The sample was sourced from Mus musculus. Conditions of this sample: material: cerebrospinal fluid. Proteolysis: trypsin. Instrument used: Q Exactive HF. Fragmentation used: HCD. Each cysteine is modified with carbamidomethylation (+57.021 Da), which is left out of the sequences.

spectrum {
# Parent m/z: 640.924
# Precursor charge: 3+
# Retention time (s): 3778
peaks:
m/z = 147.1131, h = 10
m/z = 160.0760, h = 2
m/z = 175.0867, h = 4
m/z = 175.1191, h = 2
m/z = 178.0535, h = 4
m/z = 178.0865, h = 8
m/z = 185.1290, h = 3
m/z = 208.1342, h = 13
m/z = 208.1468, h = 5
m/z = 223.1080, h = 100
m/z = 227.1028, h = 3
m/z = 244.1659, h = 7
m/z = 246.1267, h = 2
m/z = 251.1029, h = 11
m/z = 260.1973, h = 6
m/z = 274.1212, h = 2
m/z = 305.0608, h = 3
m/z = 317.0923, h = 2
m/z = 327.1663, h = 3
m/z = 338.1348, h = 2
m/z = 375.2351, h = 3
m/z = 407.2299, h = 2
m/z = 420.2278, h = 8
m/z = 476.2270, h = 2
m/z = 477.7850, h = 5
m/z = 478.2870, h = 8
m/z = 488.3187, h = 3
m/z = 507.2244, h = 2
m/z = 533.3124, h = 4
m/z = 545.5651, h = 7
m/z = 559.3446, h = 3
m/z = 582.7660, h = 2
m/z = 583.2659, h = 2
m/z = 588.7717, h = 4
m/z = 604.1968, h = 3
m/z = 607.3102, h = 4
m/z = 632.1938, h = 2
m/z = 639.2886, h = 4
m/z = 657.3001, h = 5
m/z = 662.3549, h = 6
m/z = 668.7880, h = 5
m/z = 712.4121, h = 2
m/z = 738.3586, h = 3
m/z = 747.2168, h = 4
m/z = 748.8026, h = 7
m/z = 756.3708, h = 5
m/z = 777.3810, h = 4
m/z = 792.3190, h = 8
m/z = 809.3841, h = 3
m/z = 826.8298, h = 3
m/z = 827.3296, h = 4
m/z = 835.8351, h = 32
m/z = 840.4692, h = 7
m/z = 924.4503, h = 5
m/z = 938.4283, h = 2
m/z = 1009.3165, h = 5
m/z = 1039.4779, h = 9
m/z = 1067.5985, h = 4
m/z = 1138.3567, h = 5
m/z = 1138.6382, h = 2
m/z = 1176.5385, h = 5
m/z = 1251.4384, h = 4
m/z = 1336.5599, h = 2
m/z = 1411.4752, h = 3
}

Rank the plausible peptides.
SYSSCCHDFDELCLK, very high, 99%

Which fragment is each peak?
223.1080: a2
835.8351: y13²⁺
251.1029: b2
147.1131: y1
1039.4779: y8
420.2278: y3
792.3190: y12²⁺
748.8026: y11²⁺
662.3549: y5
260.1973: y2
1176.5385: y9
924.4503: y7
668.7880: y10²⁺
588.7717: y9²⁺
533.3124: y4
777.3810: y6
827.3296: y13-NH3²⁺
826.8298: y13-H2O²⁺
274.1212: LC internal
1336.5599: y10
246.1267: LC-CO internal
338.1348: b3

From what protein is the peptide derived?
Autotaxin (Enpp2, Q9R1E6), residues 81 to 95.

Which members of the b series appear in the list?
b2 and b3.

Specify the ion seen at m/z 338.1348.
m/z 338.1348, ion b3, the first 3 residues (SYS), charge 1+.